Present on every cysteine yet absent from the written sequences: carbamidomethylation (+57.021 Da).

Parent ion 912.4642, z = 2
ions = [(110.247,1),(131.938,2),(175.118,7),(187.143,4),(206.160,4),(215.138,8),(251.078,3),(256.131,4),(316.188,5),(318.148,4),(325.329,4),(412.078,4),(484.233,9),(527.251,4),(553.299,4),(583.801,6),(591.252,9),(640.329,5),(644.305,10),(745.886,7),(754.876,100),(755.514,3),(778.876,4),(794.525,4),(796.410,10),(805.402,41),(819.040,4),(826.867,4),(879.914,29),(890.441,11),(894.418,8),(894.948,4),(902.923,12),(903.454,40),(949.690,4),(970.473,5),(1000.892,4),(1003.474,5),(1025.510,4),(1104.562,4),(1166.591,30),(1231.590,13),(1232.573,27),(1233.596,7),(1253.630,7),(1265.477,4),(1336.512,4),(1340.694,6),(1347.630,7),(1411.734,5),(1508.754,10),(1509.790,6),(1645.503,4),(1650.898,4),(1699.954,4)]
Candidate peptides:
* TLTPASSPVSSPSKHGDR | good
Modifications: none | Neutral mass: 1822.914 Da | Stretches of unproven order: T1-L2, P4-S6, P8-V9, P12-K14, H15-D17
Interpreted peaks:
175.118 y1
187.143 a2
215.138 b2
256.131 int. PAS
316.188 b3
484.233 y4
553.299 b6-H2O
583.801 y11(2+)
640.329 b7-H2O
745.886 y15-H2O(2+)
754.876 y15(2+)
796.410 y7
805.402 y16(2+)
903.454 prec-H2O(2+)
970.473 y9
1166.591 y11
1253.630 y12
1340.694 b14
1508.754 y15

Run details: Fragmentation technique: HCD. The peptides are synthetic standards.